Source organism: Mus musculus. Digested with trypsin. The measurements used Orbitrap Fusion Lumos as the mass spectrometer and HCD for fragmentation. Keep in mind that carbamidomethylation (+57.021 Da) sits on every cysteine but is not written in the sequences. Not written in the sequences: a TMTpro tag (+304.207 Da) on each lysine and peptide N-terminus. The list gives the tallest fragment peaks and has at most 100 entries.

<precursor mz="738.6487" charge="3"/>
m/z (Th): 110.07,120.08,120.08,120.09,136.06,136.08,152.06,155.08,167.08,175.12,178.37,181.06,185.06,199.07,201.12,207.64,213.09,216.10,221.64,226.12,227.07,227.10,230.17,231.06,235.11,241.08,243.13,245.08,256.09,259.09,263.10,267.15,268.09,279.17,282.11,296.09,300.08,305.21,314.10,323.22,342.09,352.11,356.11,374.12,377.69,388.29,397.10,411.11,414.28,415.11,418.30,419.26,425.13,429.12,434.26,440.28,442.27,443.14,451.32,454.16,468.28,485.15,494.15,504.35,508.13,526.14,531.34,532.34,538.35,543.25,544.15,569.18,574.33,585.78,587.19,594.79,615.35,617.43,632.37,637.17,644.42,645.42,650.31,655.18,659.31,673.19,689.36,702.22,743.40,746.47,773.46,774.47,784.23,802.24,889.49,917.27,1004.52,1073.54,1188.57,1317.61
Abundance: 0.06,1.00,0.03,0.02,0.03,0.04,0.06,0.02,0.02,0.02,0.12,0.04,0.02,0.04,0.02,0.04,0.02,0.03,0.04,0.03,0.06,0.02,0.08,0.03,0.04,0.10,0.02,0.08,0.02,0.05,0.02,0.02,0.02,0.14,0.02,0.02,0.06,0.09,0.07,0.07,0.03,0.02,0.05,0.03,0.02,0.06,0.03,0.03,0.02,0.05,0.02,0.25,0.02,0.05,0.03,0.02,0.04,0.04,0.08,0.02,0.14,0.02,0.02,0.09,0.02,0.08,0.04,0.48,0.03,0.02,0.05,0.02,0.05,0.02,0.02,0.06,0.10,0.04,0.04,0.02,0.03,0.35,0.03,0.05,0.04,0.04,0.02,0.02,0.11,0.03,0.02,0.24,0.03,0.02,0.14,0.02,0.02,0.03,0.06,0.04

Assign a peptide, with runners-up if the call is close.
NLLEDDS[Phospho]DEEEDFFL (99%)

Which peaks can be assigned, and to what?
279.17 (y2+), 419.26 (b1+), 532.34 (b2+), 645.42 (b3+), 774.47 (b4+), 889.49 (b5+), 1004.52 (b6+), 1073.54 (b7-H3PO4+), 1188.57 (b8-H3PO4+), 1317.61 (b9-H3PO4+), 504.35 (a2+), 617.43 (a3+), 746.47 (a4+), 227.07 (int. ED-H2O), 231.06 (int. DD), 235.11 (int. DF-CO), 241.08 (int. EE-H2O), 243.13 (int. LE), 245.08 (int. ED), 259.09 (int. EE), 263.10 (int. DF), 356.11 (int. DEE-H2O), 374.12 (int. DEE), 120.08 (imm(F)), 305.21 (tag ion)

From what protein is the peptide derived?
Vesicle-associated membrane protein 4 (Vamp4, O70480), residues 24 to 38.

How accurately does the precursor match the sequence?
Calculated m/z: 738.6493; error: -0.9 ppm.

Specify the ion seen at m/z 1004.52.
The annotation at m/z 1004.52 is b6+, which stands for the first 6 residues (NLLEDD), charge 1+.

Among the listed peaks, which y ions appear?
y2.